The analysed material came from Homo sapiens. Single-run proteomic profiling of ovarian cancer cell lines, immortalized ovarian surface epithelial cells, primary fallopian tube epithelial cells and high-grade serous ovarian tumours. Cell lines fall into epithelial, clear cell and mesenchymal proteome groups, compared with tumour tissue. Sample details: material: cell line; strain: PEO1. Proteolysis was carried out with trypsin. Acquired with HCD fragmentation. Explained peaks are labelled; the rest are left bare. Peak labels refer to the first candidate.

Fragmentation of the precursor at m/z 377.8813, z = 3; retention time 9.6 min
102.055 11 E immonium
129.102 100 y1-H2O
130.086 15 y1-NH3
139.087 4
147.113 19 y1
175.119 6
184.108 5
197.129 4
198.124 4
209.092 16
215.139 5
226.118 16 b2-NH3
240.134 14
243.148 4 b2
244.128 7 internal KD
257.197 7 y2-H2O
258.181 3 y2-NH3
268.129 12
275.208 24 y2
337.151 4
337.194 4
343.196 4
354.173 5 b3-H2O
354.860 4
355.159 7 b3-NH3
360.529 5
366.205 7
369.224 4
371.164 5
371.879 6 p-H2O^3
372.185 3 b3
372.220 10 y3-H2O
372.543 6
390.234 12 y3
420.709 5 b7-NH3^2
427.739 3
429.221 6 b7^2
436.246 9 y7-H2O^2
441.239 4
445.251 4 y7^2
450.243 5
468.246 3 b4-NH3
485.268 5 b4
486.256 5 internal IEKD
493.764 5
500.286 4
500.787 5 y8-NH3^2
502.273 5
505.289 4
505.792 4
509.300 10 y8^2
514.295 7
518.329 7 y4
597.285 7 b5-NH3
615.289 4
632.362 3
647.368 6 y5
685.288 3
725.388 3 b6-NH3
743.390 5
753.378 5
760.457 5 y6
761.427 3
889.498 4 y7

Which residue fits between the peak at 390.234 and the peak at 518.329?
The distance between the peaks is 128.095, which fits the residue mass of lysine (K), 128.095.

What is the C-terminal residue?
Lysine, written K.

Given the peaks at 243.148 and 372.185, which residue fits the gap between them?
Spacing 129.037 -> glutamate (E), residue mass 129.043.

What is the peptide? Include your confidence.
NKEIEKDKK (confidence 99%)

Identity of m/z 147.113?
The ion at m/z 147.113 is y1, corresponding to the last residue (K), charge 1+.

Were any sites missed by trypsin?
Yes, 3: after K2, K6 and K8.

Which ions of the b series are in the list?
b2, b3, b4 and b7.

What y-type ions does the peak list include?
y1, y2, y3, y4, y5, y6, y7 and y8.